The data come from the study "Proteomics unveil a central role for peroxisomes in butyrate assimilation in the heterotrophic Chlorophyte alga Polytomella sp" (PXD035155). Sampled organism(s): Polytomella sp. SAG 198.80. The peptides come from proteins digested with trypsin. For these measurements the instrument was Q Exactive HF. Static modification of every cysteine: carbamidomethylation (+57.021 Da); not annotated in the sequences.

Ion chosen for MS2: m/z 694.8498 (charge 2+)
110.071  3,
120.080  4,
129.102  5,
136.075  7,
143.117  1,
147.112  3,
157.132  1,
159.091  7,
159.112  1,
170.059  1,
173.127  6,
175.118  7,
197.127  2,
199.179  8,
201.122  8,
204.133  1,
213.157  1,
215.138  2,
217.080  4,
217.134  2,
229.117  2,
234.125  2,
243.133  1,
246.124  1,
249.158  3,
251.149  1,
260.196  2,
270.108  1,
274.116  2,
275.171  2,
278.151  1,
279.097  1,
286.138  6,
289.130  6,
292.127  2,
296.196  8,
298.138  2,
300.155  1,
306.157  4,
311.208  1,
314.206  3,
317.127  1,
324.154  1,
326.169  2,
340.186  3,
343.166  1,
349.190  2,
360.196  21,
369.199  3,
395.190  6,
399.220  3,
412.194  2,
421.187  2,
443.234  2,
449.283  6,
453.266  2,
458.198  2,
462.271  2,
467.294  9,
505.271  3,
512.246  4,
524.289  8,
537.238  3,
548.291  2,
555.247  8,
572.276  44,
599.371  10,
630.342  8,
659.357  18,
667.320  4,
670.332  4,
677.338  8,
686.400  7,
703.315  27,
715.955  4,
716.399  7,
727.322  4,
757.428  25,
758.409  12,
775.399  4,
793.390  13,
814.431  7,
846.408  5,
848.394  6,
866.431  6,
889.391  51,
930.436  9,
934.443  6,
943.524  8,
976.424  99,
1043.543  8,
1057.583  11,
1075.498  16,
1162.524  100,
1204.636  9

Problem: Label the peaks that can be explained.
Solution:
mz,ion
175.118,y1 +R
360.196,y3 +GQ
572.276,y5 +PD
703.315,y6 +M
889.391,y7 +W
976.424,y8 +S
1075.498,y9 +V
1162.524,y10 +S
314.206,b3 +LLS
458.198,y4-NH3
555.247,y5-NH3
296.196,b3-H2O
199.179,a2
173.127,internal LS-CO
201.122,internal LS
246.124,internal SW-CO
270.108,internal PDG
274.116,internal SW
159.091,Imm-W

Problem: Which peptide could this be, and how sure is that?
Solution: LLSVSWMPDGQR
Reliability: 99%
Other contenders: n/a

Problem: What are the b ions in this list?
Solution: b3.

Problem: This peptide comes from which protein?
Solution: Anaphase-promoting complex subunit 4 WD40 domain-containing protein (PPAR00522_LOCUS15763, A0A7S0V7D4, Polytomella parva), residues 182 to 193.

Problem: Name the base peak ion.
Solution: For m/z 1162.524, the assignment is y10: the last 10 residues (SVSWMPDGQR), charge 1+.